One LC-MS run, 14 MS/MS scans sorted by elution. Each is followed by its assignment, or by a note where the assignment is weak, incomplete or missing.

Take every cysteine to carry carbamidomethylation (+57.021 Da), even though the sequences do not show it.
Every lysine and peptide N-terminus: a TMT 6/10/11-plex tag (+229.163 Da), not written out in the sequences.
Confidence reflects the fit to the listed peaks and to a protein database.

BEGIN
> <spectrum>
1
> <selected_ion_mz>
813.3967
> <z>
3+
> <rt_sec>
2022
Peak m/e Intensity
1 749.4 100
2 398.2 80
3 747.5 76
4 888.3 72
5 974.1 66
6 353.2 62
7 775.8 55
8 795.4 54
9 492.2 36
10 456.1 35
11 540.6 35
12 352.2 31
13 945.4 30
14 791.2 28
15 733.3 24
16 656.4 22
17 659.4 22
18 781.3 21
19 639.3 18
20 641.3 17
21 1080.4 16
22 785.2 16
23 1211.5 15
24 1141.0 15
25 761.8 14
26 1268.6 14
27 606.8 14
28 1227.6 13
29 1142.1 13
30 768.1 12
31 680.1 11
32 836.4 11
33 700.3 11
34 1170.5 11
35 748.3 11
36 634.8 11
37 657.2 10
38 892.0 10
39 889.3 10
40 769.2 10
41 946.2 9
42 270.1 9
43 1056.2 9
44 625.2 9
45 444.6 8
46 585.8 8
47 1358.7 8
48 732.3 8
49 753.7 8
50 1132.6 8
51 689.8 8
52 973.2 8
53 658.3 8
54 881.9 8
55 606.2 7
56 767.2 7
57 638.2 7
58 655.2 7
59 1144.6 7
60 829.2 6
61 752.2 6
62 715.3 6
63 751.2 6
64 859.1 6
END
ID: RGP(ox)PGAP(ox)GEMGPQGPP(ox)GEP(ox)GFR, outside chance; RGPP(ox)GAP(ox)GEMGPQGPP(ox)GEP(ox)GFR, outside chance
The fragments leave the site open.
Precursor neutral mass: 2437.168 Da
Peak annotations under the best match: 492.2 y4, 791.2 y7, 888.3 y8, 444.6 y8^2+, 945.4 y9, 1170.5 y11, 585.8 y11^2+, 1227.6 y12, 680.1 y13^2+, 829.2 y16^2+, 781.3 b6, 1080.4 b9, 540.6 b9^2+, 1211.5 b10, 606.2 b10^2+, 1268.6 b11, 634.8 b11^2+, 747.5 b13^2+, 775.8 b14^2+, 974.1 b18^2+, 1132.6 b21^2+, 889.3 y8 M+1, 946.2 y9 M+1

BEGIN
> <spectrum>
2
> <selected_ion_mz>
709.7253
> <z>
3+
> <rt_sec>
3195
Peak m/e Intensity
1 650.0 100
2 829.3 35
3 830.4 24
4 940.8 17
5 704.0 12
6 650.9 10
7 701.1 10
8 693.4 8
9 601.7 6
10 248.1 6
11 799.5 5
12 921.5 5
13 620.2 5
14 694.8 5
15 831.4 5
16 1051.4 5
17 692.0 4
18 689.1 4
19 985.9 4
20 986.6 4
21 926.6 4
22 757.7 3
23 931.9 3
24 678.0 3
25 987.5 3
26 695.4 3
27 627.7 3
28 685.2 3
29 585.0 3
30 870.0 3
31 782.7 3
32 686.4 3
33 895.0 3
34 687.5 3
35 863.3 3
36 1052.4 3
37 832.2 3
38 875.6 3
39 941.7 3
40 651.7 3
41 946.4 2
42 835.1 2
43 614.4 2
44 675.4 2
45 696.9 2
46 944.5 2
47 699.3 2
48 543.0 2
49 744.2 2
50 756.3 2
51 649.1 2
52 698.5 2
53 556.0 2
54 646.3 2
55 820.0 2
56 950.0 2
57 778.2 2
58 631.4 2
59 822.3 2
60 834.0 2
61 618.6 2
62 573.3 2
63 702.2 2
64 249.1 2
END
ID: SRVERSAEGPGLPTGVER with an M+1 precursor, uncertain; TGRGMGGLFSVGETTAK, outside chance
The evidence is split between these peptides.
Precursor neutral mass: 2126.154 Da (M+1 peak)
Peak annotations under the best match: 701.1 b4, 944.5 b6, 650.0 b10^2+, 926.6 b6-18, 702.2 b4 M+1

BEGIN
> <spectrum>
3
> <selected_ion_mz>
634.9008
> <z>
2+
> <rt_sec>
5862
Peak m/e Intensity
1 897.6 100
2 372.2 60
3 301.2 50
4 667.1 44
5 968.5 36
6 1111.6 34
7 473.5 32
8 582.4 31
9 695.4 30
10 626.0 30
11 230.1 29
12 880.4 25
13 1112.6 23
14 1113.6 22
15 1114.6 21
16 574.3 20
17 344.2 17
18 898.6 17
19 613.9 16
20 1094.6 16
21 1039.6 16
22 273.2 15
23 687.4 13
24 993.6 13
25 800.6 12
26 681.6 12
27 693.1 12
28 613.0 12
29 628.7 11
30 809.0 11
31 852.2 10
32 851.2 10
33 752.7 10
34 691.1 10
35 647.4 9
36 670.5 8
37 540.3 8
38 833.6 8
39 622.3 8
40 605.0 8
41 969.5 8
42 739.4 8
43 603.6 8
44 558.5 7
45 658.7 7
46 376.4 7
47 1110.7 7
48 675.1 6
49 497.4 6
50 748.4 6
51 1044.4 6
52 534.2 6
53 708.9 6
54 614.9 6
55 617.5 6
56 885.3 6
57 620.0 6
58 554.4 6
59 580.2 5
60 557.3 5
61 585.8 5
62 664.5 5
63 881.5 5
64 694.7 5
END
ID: AAPLIGQLTR, secure
Elemental formula: C54[13C]4H102N15[15N]O15 | Theoretical neutral mass: 1267.7815 Da | Precursor neutral mass: 1267.787 Da | Specificity: one end was not made by the enzyme | Order not fixed by the main ion series: G6-Q7
Peak annotations: 574.3 y5, 687.4 y6, 800.6 y7, 897.6 y8, 968.5 y9, 301.2 b1, 372.2 b2, 582.4 b4, 695.4 b5, 880.4 b7, 993.6 b8, 1094.6 b9, 557.3 y5-17, 273.2 a1, 344.2 a2, 554.4 a4, 626.0 precursor-18^2+, 881.5 b7 M+1, 898.6 y8 M+1, 969.5 y9 M+1

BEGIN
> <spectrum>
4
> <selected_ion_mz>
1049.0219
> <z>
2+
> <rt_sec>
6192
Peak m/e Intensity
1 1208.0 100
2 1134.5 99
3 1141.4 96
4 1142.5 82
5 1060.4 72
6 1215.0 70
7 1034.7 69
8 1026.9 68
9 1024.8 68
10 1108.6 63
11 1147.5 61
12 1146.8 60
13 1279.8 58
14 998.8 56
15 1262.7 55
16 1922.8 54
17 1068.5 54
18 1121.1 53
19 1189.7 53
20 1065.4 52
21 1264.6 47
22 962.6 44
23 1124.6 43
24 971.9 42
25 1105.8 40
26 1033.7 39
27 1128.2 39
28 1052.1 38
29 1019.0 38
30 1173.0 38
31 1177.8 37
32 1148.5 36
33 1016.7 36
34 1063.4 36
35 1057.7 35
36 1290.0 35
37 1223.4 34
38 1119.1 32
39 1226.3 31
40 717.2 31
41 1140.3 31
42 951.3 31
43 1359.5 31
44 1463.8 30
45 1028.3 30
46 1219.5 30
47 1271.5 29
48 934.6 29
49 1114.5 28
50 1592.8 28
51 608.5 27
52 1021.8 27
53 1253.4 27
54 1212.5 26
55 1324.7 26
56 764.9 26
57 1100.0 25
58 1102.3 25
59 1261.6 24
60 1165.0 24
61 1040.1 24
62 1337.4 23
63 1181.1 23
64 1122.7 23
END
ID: FQQSLSIIN(deam)NCANSDR, outside chance; FQQ(deam)SLSIINNCANSDR, outside chance; FQQSLSIINNCAN(deam)SDR, outside chance
The fragments leave the site open.
Precursor neutral mass: 2096.029 Da
Peak annotations under the best match: 951.3 y8, 1177.8 y10, 1264.6 y11, 1592.8 y14, 1033.7 b7, 1146.8 b8, 1261.6 b9, 1922.8 b15, 1016.7 b7-17, 1040.1 precursor-18^2+

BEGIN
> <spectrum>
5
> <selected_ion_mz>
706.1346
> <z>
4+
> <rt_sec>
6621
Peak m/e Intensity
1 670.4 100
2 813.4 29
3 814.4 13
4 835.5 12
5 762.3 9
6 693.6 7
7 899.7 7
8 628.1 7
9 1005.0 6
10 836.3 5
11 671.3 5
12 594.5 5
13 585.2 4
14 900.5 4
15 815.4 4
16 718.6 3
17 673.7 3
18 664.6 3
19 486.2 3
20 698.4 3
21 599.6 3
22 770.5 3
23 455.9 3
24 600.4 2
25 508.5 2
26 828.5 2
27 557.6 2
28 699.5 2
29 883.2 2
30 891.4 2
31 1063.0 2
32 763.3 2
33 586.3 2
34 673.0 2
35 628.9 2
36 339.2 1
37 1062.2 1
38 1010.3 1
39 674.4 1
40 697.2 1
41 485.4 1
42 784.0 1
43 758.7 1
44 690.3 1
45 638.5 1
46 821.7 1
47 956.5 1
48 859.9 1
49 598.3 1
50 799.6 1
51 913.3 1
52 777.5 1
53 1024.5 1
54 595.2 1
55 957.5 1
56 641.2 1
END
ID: NAAVIDPLQFHMGVERPGVTNVAR with an M+1 precursor, uncertain; NAAVIDPLQFHMGVERPGVTN(deam)VAR, outside chance
Precursor neutral mass: 2820.509 Da (M+1 peak)
Peak annotations under the best match: 628.1 y12^2+, 762.3 y14^2+, 835.5 y15^2+, 486.2 b3, 585.2 b4, 813.4 y8 or b6, 586.3 b4 M+1

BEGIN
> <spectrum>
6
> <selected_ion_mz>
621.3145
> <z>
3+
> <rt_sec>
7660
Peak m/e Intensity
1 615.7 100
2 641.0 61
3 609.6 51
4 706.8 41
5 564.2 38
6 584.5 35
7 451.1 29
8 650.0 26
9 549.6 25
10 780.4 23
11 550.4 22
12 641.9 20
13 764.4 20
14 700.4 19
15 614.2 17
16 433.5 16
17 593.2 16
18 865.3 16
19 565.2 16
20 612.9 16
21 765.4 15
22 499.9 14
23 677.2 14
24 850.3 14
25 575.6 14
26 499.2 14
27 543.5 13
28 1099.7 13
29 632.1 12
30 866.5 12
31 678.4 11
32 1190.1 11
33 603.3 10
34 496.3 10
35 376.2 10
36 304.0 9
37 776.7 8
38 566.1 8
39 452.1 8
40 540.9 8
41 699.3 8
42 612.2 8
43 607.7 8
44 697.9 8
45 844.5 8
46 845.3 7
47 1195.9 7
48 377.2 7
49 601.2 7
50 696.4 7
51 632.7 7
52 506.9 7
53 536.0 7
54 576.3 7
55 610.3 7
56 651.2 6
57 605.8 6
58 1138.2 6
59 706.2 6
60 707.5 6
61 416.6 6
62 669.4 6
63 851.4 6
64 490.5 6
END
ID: FGGGTGSGFTSLLM(ox)ER, secure
Elemental formula: C78[13C]4H129N20[15N]O26S | Theoretical neutral mass: 1860.9243 Da | Precursor neutral mass: 1860.922 Da | Specificity: one end was not made by the enzyme | Order not fixed by the main ion series: F1-G8
Peak annotations: 304.0 y2, 451.1 y3, 564.2 y4, 677.2 y5, 764.4 y6, 865.3 y7, 506.9 y8^2+, 850.3 b8, 499.2 b9^2+, 549.6 b10^2+, 593.2 b11^2+, 650.0 b12^2+, 706.8 b13^2+, 780.4 b14^2+, 844.5 b15^2+, 584.5 b11-18^2+, 641.0 b12-18^2+, 452.1 y3 M+1, 565.2 y4 M+1, 851.4 b8 M+1

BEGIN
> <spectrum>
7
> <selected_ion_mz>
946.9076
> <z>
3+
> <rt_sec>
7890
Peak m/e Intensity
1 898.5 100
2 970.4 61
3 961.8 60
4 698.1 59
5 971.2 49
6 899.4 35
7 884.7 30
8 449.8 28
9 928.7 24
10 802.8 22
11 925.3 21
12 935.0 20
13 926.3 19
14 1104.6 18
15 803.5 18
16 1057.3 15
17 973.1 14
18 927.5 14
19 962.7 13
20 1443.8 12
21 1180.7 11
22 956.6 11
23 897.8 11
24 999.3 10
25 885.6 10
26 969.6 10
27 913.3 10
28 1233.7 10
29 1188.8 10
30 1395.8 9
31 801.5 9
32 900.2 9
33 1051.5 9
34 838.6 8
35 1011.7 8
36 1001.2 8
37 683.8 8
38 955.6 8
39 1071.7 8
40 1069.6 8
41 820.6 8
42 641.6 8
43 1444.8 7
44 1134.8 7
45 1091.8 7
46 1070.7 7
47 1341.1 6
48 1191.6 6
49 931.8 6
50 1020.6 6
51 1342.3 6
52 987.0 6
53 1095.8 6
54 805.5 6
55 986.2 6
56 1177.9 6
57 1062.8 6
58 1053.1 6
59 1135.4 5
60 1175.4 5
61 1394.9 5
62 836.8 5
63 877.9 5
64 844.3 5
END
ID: QLVKPEQLPIYTAPPLQSK with an M+1 precursor, probable
Elemental formula: C124[13C]12H224N27[15N]3O34 | Theoretical neutral mass: 2836.7035 Da | Precursor neutral mass: 2837.701 Da (M+1 peak) | Order not fixed by the main ion series: Q1-V3, K4-Q7, P9-I10, P15-K19
Peak annotations: 801.5 y5, 898.5 y6, 449.8 y6^2+, 969.6 y7, 1233.7 y9, 1443.8 y11, 1134.8 y16^2+, 641.6 b7^2+, 1394.9 b8, 698.1 b8^2+, 802.8 b10^2+, 884.7 b11^2+, 935.0 b12^2+, 970.4 b13^2+, 961.8 b13-18^2+, 899.4 y6 M+1, 1444.8 y11 M+1

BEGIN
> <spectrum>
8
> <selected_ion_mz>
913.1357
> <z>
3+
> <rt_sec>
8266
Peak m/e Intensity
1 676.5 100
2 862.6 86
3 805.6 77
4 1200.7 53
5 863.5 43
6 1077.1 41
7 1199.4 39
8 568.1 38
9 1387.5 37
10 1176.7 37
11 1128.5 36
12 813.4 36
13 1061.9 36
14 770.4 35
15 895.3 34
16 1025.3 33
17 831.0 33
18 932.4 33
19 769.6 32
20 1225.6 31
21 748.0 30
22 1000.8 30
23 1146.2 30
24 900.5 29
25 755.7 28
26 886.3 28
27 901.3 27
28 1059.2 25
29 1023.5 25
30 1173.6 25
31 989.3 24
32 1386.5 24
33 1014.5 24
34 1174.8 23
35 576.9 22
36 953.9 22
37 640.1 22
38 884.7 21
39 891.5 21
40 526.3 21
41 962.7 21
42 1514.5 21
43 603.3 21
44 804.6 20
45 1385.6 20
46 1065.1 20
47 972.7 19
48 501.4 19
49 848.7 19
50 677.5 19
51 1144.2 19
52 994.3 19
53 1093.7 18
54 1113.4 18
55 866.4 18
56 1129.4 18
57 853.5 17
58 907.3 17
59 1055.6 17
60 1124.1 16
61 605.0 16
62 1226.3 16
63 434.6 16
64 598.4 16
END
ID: AVTLHDQGTAQWADLSSQFYLR with an M+1 precursor, probable
Elemental formula: C120[13C]4H187N32[15N]O37 | Theoretical neutral mass: 2735.3870 Da | Precursor neutral mass: 2736.385 Da (M+1 peak) | Order not fixed by the main ion series: A1-T3, H5-D6, Q7-G8, A10-Q11, S17-Q18, F19-Y20, L21-R22
Peak annotations: 598.4 y4, 813.4 y6, 900.5 y7, 1128.5 y9, 1199.4 y10, 1385.6 y11, 1061.9 y18^2+, 501.4 b3, 866.4 b6, 526.3 b8^2+, 576.9 b9^2+, 676.5 b11^2+, 769.6 b12^2+, 862.6 b14^2+, 962.7 b16^2+, 1225.6 b20^2+, 853.5 b14-18^2+, 1023.5 a8, 1129.4 y9 M+1

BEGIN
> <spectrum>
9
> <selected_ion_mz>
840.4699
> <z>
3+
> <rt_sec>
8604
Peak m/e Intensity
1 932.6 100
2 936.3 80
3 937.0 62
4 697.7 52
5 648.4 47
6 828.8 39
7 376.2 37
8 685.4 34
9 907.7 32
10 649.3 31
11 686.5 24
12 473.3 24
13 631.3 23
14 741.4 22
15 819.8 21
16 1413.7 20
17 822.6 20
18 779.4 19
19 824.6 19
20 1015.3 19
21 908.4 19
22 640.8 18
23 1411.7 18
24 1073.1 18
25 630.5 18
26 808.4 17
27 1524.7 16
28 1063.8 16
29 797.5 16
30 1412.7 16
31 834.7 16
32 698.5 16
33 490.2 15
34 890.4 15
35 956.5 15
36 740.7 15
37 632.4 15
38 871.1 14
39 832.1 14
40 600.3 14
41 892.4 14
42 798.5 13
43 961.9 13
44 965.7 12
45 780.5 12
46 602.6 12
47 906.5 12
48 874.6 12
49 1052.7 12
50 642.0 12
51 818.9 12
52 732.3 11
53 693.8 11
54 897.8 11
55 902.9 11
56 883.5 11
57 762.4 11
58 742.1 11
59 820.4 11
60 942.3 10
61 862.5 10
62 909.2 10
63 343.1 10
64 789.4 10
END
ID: LTLQPVDNSTISLQMGTNK with an M+1 precursor, outside chance; LTLQPVDN(deam)STISLQMGTNK, outside chance; LTLQPVDNSTISLQ(deam)MGTNK, outside chance
Precursor neutral mass: 2518.388 Da (M+1 peak)
Peak annotations under the best match: 376.2 y1, 490.2 y2, 648.4 y4, 779.4 y5, 685.4 b4, 1411.7 b11, 936.3 b15^2+, 1015.3 b17^2+, 473.3 y2-17, 631.3 y4-17, 890.4 y6-17, 640.8 b10-18^2+, 797.5 b13-18^2+, 343.1 b1 or b4^2+, 762.4 y5-17 or y12^2+, 780.5 y5 M+1, 1412.7 b11 M+1

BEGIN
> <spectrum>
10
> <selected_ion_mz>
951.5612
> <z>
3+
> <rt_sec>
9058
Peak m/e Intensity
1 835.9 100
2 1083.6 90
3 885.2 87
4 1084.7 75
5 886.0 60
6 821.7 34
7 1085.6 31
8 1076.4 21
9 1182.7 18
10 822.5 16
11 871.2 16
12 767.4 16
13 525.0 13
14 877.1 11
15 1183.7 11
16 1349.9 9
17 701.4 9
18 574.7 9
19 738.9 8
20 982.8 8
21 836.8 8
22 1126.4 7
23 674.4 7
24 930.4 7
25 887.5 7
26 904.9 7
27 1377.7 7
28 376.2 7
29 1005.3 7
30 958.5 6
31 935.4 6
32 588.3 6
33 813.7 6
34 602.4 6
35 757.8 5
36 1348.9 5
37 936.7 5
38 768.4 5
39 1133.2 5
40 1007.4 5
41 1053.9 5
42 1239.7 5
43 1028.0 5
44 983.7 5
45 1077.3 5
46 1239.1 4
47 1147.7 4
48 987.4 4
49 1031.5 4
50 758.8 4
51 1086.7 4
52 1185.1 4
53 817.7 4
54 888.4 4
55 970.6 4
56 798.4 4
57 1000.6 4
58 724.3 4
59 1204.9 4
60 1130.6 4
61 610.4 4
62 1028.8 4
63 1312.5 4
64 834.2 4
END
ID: SGLTPLHLVAQ(deam)EGHVPVADVLIK, probable
Elemental formula: C125[13C]8H220N30[15N]2O36 | Theoretical neutral mass: 2851.6577 Da | Precursor neutral mass: 2851.662 Da | Order not fixed by the main ion series: S1-T4, P5-L6, A10-Q11, P16-V17, A18-D19
Peak annotations: 376.2 y1, 602.4 y3, 701.4 y4, 887.5 y6, 1083.6 y8, 1028.0 y17^2+, 1133.2 y19^2+, 588.3 b4, 935.4 b7, 525.0 b8^2+, 1147.7 b9, 574.7 b9^2+, 674.4 b11^2+, 738.9 b12^2+, 767.4 b13^2+, 835.9 b14^2+, 885.2 b15^2+, 1076.4 b19^2+ or y18-17^2+, 1182.7 y9 or b21^2+, 888.4 y6 M+1

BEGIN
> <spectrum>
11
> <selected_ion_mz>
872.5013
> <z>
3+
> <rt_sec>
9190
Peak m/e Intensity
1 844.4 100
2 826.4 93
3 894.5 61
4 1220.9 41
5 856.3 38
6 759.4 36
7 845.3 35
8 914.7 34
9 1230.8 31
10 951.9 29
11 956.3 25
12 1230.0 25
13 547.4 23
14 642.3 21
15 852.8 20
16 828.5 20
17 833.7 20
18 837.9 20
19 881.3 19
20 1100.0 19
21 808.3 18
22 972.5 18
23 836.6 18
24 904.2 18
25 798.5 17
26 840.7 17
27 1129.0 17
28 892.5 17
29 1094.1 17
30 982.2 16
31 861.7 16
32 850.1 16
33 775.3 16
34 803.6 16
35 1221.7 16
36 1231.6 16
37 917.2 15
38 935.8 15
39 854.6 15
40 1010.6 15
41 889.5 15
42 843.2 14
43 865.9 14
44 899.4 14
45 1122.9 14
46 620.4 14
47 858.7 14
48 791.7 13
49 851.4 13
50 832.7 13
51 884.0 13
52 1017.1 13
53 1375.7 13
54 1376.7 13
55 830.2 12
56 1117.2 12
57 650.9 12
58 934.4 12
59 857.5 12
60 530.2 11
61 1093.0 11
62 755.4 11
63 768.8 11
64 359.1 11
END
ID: EAVLITLNRPIVYAQPVAFDR with an M+1 precursor, probable
Elemental formula: C118[13C]4H197N30[15N]O32 | Theoretical neutral mass: 2613.4845 Da | Precursor neutral mass: 2614.482 Da (M+1 peak) | Order not fixed by the main ion series: V3-L4, T6-R9, P10-V12, Y13-A14, P16-D20
Peak annotations: 1375.7 y12, 1093.0 y19^2+, 1129.0 y20^2+, 359.1 b1, 642.3 b4, 755.4 b5, 620.4 b9^2+, 775.3 b12^2+, 892.5 b14^2+, 956.3 b15^2+, 1220.9 b20^2+, 828.5 a6, 856.3 b13^2+ or b6, 1376.7 y12 M+1

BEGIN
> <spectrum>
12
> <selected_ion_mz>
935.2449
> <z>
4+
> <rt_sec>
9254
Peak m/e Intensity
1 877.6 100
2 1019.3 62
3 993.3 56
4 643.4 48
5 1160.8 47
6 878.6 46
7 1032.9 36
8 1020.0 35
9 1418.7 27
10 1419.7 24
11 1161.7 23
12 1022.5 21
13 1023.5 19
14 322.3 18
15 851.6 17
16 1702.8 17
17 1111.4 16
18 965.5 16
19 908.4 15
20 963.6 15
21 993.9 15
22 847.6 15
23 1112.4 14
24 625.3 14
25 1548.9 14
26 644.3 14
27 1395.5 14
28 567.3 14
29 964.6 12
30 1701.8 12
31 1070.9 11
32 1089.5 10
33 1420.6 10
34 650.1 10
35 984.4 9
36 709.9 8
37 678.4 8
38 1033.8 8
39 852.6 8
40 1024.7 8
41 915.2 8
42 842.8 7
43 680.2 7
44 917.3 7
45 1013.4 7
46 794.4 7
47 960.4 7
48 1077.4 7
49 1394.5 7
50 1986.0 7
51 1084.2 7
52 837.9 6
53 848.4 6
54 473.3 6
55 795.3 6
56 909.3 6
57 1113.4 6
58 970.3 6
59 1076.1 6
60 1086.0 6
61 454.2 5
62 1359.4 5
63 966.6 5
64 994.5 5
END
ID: GPIGAP(ox)GIGGPP(ox)GEP(ox)GLP(ox)GIPGPM(ox)GPP(ox)GAIGFP(ox)GPK, outside chance; GPIGAP(ox)GIGGPP(ox)GEP(ox)GLP(ox)GIP(ox)GPMGP(ox)PGAIGFP(ox)GPK, outside chance
The fragments leave the site open.
Precursor neutral mass: 3736.950 Da
Peak annotations under the best match: 473.3 y2, 643.4 y4, 322.3 y4^2+, 847.6 y6, 650.1 y11^2+, 678.4 y12^2+, 877.6 y16^2+, 1019.3 y19^2+, 1160.8 y22^2+, 625.3 b5, 965.5 b9, 1022.5 b10, 1418.7 b14, 709.9 b14^2+, 1701.8 b17, 851.6 b17^2+, 993.3 b20^2+, 994.5 a10, 908.4 b8 or b18^2+, 984.4 b20-18^2+ or b20-17^2+, 1032.9 b21-18^2+ or b21-17^2+, 644.3 y4 M+1, 848.4 y6 M+1, 966.6 b9 M+1, 1419.7 b14 M+1

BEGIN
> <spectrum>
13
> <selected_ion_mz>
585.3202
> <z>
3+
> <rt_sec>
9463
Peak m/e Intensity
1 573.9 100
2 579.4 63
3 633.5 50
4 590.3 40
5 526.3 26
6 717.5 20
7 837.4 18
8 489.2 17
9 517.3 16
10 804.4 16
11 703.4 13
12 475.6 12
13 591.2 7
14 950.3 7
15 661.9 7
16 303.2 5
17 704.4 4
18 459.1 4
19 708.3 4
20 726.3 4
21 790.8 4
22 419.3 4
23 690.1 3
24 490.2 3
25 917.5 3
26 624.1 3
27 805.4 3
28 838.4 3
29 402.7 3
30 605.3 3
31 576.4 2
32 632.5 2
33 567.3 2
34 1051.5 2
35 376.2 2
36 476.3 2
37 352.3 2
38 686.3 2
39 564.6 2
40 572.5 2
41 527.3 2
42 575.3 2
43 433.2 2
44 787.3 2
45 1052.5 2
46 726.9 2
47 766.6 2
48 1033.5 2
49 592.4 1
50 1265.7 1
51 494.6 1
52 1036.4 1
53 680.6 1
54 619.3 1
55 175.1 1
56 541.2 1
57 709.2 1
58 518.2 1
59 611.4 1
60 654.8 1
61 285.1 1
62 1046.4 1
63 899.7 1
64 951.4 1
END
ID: FYPAEITLTWQR, secure
Elemental formula: C81[13C]4H125N18[15N]O21 | Theoretical neutral mass: 1752.9402 Da | Precursor neutral mass: 1752.939 Da | Specificity: one end was not made by the enzyme | Order not fixed by the main ion series: F1-A4, Q11-R12
Peak annotations: 303.2 y2, 489.2 y3, 590.3 y4, 703.4 y5, 352.3 y5^2+, 804.4 y6, 402.7 y6^2+, 917.5 y7, 459.1 y7^2+, 708.3 b4, 837.4 b5, 950.3 b6, 475.6 b6^2+, 1051.5 b7, 526.3 b7^2+, 1265.7 b9, 633.5 b9^2+, 726.3 b10^2+, 686.3 y5-17, 517.3 b7-18^2+, 573.9 b8-18^2+, 717.5 b10-18^2+, 579.4 precursor-18^3+, 490.2 y3 M+1, 591.2 y4 M+1, 704.4 y5 M+1, 709.2 b4 M+1, 805.4 y6 M+1, 838.4 b5 M+1, 951.4 b6 M+1, 1052.5 b7 M+1

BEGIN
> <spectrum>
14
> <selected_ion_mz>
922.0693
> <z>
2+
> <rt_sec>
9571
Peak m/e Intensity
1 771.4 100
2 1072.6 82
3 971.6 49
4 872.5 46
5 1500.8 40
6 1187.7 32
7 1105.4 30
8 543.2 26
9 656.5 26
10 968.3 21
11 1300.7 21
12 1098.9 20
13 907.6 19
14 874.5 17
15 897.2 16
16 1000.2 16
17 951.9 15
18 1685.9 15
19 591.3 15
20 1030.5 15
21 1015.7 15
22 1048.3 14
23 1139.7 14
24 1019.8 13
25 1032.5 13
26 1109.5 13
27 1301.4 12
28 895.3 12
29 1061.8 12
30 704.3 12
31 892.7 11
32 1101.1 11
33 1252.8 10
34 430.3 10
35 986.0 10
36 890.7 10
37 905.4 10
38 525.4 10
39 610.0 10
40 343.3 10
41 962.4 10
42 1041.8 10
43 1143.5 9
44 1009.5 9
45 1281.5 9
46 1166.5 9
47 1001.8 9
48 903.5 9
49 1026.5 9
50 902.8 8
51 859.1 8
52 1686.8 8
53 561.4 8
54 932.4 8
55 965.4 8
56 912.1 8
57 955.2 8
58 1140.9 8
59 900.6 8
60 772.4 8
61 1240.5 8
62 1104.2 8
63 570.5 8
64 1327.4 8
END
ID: ISIIDTPGILSGAK, secure
Elemental formula: C78[13C]8H149N17[15N]2O24 | Theoretical neutral mass: 1842.1232 Da | Precursor neutral mass: 1842.124 Da | Specificity: one end was not made by the enzyme | Order not fixed by the main ion series: S11-K14
Peak annotations: 591.3 y4, 704.3 y5, 874.5 y7, 971.6 y8, 1072.6 y9, 1187.7 y10, 1300.7 y11, 1500.8 y13, 343.3 b1, 430.3 b2, 543.2 b3, 656.5 b4, 771.4 b5, 872.5 b6, 1026.5 b8, 1139.7 b9, 1252.8 b10, 525.4 b3-18, 772.4 b5 M+1, 1140.9 b9 M+1

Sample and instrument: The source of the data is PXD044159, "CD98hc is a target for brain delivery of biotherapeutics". This sample is of Homo sapiens origin. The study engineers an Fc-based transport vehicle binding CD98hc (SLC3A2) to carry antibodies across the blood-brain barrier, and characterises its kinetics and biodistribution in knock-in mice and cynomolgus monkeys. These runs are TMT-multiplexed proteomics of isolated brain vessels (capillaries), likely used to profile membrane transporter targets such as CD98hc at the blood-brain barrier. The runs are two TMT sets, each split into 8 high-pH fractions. Protein cleavage by trypsin. Instrument used: Orbitrap Fusion. Fragmentation used: CID. The fragment scans are low resolution (about ±0.5 m/z).